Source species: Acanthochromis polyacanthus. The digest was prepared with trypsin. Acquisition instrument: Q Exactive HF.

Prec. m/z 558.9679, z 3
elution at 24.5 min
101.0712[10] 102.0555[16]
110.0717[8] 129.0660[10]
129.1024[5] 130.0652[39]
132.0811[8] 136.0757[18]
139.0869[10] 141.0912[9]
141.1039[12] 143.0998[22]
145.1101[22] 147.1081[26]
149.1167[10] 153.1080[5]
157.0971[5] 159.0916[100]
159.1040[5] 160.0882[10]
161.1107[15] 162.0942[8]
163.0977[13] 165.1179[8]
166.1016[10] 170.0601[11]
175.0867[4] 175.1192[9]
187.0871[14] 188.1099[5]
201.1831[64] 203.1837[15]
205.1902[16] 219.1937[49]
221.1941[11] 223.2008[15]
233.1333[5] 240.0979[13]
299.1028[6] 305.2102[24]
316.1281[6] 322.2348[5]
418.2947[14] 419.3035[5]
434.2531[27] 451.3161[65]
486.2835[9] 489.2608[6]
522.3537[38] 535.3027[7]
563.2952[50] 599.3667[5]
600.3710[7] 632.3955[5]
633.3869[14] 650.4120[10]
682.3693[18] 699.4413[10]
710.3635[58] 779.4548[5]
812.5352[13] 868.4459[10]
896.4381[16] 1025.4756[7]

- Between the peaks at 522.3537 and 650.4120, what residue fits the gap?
  A residue mass of 128.0586, that of glutamine (Q), matches the observed gap of 128.0583.

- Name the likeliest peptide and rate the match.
  [+304.2054]-EEFWEQAK[+304.2054] [confident, 99%]

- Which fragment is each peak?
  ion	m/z
W immonium	159.09
y1	451.32
b3	710.36
b2	563.30
y2	522.35
b1	434.25
intact tag	305.21
a3	682.37
b4	896.44
E immonium	102.06
y3-NH3	633.39
y3	650.41
Q immonium	101.07
a4	868.45
a2	535.30
b5	1025.48
y4	779.45

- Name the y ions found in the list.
  y1, y2, y3 and y4.

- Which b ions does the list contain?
  b1, b2, b3, b4 and b5.

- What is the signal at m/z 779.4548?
  The m/z 779.4548 peak is y4, meaning the last 4 residues (EQAK), charge 1+.

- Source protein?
  Drebrin (A0A3Q1ETB4), residues 176 to 183; the same sequence is also encoded elsewhere (other genes: 1).